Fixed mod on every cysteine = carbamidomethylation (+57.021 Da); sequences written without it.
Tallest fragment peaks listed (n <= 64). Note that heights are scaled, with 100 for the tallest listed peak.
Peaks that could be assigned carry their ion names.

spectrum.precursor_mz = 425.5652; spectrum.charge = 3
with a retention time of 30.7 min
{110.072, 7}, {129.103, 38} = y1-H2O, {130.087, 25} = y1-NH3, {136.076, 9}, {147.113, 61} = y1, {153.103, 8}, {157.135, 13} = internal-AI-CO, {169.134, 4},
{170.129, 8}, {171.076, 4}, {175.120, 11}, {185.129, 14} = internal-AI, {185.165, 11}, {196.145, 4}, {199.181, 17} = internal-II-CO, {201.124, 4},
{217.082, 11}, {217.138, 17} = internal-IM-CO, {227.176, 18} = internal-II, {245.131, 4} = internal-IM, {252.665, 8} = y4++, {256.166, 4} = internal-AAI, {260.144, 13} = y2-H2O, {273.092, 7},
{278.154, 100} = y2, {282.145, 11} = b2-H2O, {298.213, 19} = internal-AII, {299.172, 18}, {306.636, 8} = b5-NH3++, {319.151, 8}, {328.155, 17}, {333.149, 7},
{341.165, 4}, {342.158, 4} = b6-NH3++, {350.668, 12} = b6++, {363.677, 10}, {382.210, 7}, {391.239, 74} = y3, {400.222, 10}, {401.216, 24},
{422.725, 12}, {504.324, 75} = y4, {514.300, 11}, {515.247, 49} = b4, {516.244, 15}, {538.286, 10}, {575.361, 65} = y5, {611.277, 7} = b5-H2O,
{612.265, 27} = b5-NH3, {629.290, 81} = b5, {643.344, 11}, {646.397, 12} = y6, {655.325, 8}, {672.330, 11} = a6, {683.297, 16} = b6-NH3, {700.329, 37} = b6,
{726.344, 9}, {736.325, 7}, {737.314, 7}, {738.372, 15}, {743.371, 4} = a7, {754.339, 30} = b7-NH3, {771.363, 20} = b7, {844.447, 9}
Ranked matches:
  [Acetyl]-KETNNAAIIMK: 0.99
Theoretical neutral mass: 1273.6700 Da
Error: +2.9 ppm
Taxon: Homo sapiens
Observed mass: 1273.674 Da
Order not shown by the fragments: K1-N4

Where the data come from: Sample from Homo sapiens. Digestion of the proteins employed trypsin. Fragmentation was done with HCD.